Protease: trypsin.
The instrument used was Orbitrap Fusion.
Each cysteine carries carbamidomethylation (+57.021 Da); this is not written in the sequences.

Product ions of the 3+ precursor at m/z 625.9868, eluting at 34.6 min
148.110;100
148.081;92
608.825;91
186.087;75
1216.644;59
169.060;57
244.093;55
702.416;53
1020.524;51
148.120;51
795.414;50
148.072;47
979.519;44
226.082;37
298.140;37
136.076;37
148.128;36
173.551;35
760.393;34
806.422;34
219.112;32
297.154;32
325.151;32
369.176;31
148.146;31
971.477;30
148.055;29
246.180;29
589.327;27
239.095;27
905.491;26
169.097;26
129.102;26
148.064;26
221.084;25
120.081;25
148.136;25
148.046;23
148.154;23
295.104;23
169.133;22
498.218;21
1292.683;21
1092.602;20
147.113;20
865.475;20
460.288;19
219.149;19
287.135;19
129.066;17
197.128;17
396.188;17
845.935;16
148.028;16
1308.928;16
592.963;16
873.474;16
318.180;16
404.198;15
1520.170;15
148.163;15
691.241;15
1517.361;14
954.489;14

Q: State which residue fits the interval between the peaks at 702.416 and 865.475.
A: A gap of 163.059 fits tyrosine (Y), residue mass 163.063.

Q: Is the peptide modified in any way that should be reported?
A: No, none.

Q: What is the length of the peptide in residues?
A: The peptide has 17 residues.

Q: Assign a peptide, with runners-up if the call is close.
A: GQTPAEAELNYLENAKK [very strong]

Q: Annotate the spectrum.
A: 147.11 = y(1); 460.29 = y(4); 589.33 = y(5); 702.42 = y(6); 865.48 = y(7); 979.52 = y(8); 1092.60 = y(9); 1292.68 = y(11); 795.41 = y(14)(2+); 845.94 = y(15)(2+); 186.09 = b(2); 287.14 = b(3); 129.10 = y(1)-H2O; 169.06 = b(2)-NH3; 298.14 = int. PAE; 369.18 = int. PAEA; 498.22 = int. PAEAE; 136.08 = imm(Y)
Probably mixed in: ENVAFVPVDVTSEKDVK, 3+, precursor 625.99. Ions: 244.09 = b(2); 246.18 = y(2); 806.42 = y(7); 905.49 = y(8); 971.48 = b(9); 1020.52 = y(9); 1216.64 = y(11)